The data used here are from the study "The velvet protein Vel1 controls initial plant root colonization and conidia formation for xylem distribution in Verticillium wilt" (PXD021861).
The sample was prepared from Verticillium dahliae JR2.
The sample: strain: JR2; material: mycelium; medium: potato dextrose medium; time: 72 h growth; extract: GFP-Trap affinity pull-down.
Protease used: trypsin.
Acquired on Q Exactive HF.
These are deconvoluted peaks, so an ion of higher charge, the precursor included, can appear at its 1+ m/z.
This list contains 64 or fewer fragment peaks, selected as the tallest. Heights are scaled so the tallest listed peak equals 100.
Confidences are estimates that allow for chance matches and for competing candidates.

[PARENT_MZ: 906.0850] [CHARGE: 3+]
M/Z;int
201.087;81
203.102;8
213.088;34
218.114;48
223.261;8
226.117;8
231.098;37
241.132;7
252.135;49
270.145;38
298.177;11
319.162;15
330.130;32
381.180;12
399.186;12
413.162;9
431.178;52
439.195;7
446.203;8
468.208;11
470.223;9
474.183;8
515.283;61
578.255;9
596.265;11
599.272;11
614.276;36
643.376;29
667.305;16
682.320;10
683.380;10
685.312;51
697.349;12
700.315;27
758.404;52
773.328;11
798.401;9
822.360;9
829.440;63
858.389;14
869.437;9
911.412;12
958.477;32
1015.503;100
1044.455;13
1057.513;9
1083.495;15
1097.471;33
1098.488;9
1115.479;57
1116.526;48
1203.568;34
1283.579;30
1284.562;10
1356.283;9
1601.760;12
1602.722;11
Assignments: y2 +AQ 218.114, y3 +T 319.162, y5 +PV 515.283, y6 +K 643.376, y7 +D 758.404, y8 +A 829.440, y9 +E 958.477, y10 +G 1015.503, y12 +ST 1203.568, y16 1601.760, b2 +AE 201.087, b3 +E 330.130, b4 +T 431.178, b6 +PA 599.272, b7 +T 700.315, b9 +GT 858.389, b11 +AD 1044.455, b12 +A 1115.479, b14 +PA 1283.579, b4-H2O 413.162, b10-H2O 911.412, b12-H2O 1097.471, int ET-CO 203.102, int ET-H2O 213.088, int ET 231.098, int TPA-H2O 252.135, int TPA 270.145, int PVT 298.177, int ETPA 399.186
Possible sequences:
* AEETPATGTADAPATESTGEADKPVTAQ, 0.99
Modified residues: none; Elemental formula: C111H178N30O49; Precursor error: -1.0 ppm; Share of listed intensity explained: 73%; Bonds covered: 18 of 27; Precursor neutral mass: 2715.233 Da; Peptide ends: one end was not made by the enzyme; Stretches of unproven order: A1-E2, P5-A6, G8-T9, A10-D11, P13-A14, T15-E16, S17-T18, P24-V25, A27-Q28